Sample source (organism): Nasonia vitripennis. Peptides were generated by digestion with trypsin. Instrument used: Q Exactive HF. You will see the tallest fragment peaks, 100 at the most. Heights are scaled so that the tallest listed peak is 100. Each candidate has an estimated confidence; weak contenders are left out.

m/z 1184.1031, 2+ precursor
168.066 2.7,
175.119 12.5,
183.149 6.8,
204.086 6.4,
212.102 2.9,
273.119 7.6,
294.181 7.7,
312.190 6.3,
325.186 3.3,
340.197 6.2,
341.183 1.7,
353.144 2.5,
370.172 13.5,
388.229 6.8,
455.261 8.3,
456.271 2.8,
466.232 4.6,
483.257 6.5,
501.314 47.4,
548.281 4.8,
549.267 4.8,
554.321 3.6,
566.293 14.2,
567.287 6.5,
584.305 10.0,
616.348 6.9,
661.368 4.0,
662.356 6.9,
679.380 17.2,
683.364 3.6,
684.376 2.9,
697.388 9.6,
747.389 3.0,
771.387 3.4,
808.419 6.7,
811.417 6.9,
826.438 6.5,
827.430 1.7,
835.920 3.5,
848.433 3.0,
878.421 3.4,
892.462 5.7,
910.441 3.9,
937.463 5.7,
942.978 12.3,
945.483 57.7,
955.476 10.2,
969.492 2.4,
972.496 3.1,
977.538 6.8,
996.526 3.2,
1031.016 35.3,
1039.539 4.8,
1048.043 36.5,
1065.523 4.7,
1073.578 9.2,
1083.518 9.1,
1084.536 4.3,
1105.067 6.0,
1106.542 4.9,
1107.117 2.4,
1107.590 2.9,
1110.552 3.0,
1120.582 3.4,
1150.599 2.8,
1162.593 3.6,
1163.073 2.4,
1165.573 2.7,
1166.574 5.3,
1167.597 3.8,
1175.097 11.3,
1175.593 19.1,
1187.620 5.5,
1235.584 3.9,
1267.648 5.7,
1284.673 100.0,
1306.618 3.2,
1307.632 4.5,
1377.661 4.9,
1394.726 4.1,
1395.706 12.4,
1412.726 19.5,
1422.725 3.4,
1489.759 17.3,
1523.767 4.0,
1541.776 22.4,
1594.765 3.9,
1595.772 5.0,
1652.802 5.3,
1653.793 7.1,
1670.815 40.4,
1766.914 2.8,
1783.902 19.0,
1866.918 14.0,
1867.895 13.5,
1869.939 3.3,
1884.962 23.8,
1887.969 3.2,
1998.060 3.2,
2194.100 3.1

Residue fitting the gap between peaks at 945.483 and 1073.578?
gap=128.095; residue=lysine (K); residue mass=128.095

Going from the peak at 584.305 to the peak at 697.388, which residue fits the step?
The spacing of 113.083 matches leucine or isoleucine (L/I), whose residue mass is 113.084.

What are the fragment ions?
- y1 +R, 175.119
- y4 +GGV, 388.229
- y5 +L, 501.314
- y6 +D, 616.348
- y7 +M, 747.389
- y8 +T, 848.433
- y9 +P, 945.483
- y10 +K, 1073.578
- y11 +N, 1187.620
- y12 +P, 1284.673
- y13 +Q, 1412.726
- y14 +E, 1541.776
- y14++, 771.387
- y15 +E, 1670.815
- y15++, 835.920
- y16 +I, 1783.902
- y16++, 892.462
- y17 +T, 1884.962
- y17++, 942.978
- y19++ +PI, 1048.043
- y20++ +N, 1105.067
- b3 +ASN, 273.119
- b4 +P, 370.172
- b5 +I, 483.257
- b6 +T, 584.305
- b7 +I, 697.388
- b8 +E, 826.438
- b9 +E, 955.476
- b13, 1422.725
- y12-NH3, 1267.648
- y13-H2O, 1394.726
- y13-NH3, 1395.706
- y14-H2O, 1523.767
- y15-H2O, 1652.802
- y15-NH3, 1653.793
- y19-NH3++, 1039.539
- b4-NH3, 353.144
- b5-NH3, 466.232
- b6-H2O, 566.293
- b7-H2O, 679.380
- b8-H2O, 808.419
- b9-H2O, 937.463
- b10-H2O, 1065.523
- a5, 455.261
- prec-H2O++, 1175.097
- prec-NH3++, 1175.593
- internal-NP, 212.102
- internal-PIT-H2O, 294.181
- internal-PIT, 312.190
- internal-NPI, 325.186
- internal-PNK, 340.197
- internal-PITIE, 554.321
- internal-PITIEE, 683.364

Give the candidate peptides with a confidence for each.
ASNPITIEEQPNKPTMDLGGVR - very strong

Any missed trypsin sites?
No site was missed.

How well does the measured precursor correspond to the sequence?
The m/z calculates to 1184.1023, so the error is +0.7 ppm.

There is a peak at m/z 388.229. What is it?
At m/z 388.229 the ion is y4, which denotes the last 4 residues (GGVR), charge 1+.

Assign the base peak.
Peak m/z 1284.673 -> y12: the last 12 residues (PNKPTMDLGGVR), charge 1+.